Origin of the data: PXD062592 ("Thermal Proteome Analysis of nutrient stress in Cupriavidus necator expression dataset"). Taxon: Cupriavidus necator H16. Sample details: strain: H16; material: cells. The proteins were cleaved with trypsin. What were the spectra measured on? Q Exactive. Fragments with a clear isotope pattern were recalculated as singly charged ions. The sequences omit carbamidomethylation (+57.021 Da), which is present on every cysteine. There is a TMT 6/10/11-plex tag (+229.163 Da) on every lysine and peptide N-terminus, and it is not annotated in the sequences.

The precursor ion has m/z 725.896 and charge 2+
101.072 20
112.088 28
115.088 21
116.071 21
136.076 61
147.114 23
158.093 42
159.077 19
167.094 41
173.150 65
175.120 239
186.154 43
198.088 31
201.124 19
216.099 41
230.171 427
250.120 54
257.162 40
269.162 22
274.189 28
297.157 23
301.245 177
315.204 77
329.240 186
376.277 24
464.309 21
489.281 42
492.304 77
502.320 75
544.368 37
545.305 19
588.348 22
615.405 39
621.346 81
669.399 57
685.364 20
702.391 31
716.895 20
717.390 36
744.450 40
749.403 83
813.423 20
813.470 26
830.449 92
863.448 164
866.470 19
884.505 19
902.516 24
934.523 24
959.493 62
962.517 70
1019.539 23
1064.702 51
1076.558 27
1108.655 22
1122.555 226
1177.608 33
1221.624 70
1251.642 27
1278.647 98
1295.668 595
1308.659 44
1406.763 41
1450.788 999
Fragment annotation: y1 = 175.120, y2 = 274.189, y5 = 489.281, y6 = 588.348, y7 = 702.391, y8 = 830.449, y9 = 959.493, y10 = 1122.555, b1 = 329.240, b2 = 492.304, b3 = 621.346, b4 = 749.403, b5 = 863.448, b6 = 962.517, b7 = 1019.539, b8 = 1076.558, b9 = 1177.608, y1-NH3 = 158.093, y2-NH3 = 257.162, y7-NH3 = 685.364, y8-NH3 = 813.423, a1 = 301.245, a2 = 464.309, a6 = 934.523, precursor-H2O²⁺ = 716.895, precursor-NH3²⁺ = 717.390, precursor = 1450.788, int. GGT-H2O = 198.088, int. GGT = 216.099, immonium Q = 101.072, immonium R-NH3 = 112.088, immonium Y = 136.076, tag ion = 230.171
Best candidate: VYEQNVGGTVR 99%
Molecular formula: C60[13C]4H104N17[15N]O20